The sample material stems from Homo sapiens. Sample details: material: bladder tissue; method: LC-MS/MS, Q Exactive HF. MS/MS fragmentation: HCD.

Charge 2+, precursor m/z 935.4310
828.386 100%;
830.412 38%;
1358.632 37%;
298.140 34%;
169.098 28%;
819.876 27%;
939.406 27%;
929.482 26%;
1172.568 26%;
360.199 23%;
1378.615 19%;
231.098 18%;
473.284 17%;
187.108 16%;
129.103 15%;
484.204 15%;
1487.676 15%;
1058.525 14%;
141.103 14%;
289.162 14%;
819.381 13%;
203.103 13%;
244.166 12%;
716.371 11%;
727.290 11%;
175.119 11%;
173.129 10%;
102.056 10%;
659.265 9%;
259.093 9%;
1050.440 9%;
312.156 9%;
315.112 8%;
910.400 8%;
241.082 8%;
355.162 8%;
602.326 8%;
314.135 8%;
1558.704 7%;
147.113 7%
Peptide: N(+0.98)VPAEGENEVNNELANR
Confidence in the match: 99%
Close rivals: none close
Mods: deamidation on N1 | Elemental formula: C75H120N24O32 | Precursor error: -1.4 ppm | Protein: CYFIP-related Rac1 interactor B (CYRIB, Q9NUQ9) | Taxon: Homo sapiens | Neutral mass: 1868.847 Da | Residues whose order the peaks leave open: N1-V2, G6-E7
Fragment assignments: 102.056 [E immonium], 141.103 [int. PA-28], 169.098 [int. PA], 175.119 [y1], 187.108 [a2], 289.162 [y2], 298.140 [int. PAE], 312.156 [b3], 355.162 [int. PAEG], 360.199 [y3], 473.284 [y4], 484.204 [int. PAEGE], 602.326 [y5], 716.371 [y6], 819.381 [y15-18^2], 819.876 [y15-17^2], 828.386 [y15^2], 830.412 [y7], 929.482 [y8], 1058.525 [y9], 1172.568 [y10], 1358.632 [y12], 1487.676 [y13], 1558.704 [y14]